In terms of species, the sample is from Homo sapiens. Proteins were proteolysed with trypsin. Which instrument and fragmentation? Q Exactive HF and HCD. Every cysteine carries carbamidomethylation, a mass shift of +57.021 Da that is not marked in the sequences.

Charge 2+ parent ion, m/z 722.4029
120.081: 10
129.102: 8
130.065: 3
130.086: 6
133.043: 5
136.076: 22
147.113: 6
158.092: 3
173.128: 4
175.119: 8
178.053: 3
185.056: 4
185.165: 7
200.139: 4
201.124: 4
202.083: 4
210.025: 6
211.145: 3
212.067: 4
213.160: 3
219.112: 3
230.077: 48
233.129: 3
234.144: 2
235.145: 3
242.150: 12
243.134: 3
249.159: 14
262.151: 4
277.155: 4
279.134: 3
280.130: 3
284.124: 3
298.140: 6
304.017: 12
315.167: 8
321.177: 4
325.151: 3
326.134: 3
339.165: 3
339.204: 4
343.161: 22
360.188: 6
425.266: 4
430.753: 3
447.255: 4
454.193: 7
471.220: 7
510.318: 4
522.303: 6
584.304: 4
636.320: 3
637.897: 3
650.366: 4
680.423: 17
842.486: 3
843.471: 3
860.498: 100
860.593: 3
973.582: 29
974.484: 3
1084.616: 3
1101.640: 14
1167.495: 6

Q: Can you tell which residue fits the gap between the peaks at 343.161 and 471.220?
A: Gap of 128.059 observed, consistent with residue mass 128.059 for glutamine (Q).

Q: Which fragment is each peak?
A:
y1: 175.119
y2: 262.151
y4: 522.303
y5: 650.366
y7: 860.498
y7++: 430.753
y8: 973.582
y9: 1101.640
b2: 230.077
b3: 343.161
b4: 471.220
b5: 584.304
y1-NH3: 158.092
y7-H2O: 842.486
y7-NH3: 843.471
y9-NH3: 1084.616
b2-H2O: 212.067
b3-H2O: 325.151
b3-NH3: 326.134
b4-NH3: 454.193
a2: 202.083
a3: 315.167
internal LS-CO: 173.128
internal LS: 201.124
internal LP: 211.145
internal LQ: 242.150
internal QLP: 339.204
Imm-F: 120.081

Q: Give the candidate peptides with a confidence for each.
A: DNLQLPLQFLSR (secure)